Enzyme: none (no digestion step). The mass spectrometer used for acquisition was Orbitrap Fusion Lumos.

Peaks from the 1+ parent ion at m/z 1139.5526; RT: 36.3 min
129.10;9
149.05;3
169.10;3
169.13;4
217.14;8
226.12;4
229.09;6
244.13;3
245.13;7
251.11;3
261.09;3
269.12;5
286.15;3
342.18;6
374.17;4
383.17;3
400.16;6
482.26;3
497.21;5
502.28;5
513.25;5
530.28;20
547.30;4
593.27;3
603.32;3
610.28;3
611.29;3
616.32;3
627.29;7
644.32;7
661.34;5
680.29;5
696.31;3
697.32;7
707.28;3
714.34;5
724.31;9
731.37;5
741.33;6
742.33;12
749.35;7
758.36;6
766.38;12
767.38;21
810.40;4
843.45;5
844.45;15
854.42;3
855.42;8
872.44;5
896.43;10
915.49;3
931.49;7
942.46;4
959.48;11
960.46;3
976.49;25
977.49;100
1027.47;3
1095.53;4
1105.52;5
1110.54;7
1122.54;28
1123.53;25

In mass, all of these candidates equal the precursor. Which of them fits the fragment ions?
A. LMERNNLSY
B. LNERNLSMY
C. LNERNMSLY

Choice A, LMERNNLSY. Match counts for b and y ions: 7 for A, 1 for B and 2 for C.

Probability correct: 99%
Fragment annotation:
a2	217.14
b2	245.13
int. NNL	342.18
b3	374.17
a4	502.28
b4-NH3	513.25
b4	530.28
y5	610.28
a5	616.32
b5-NH3	627.29
b5	644.32
b6-NH3	741.33
y6-NH3	749.35
b6	758.36
y6	766.38
b7-NH3	854.42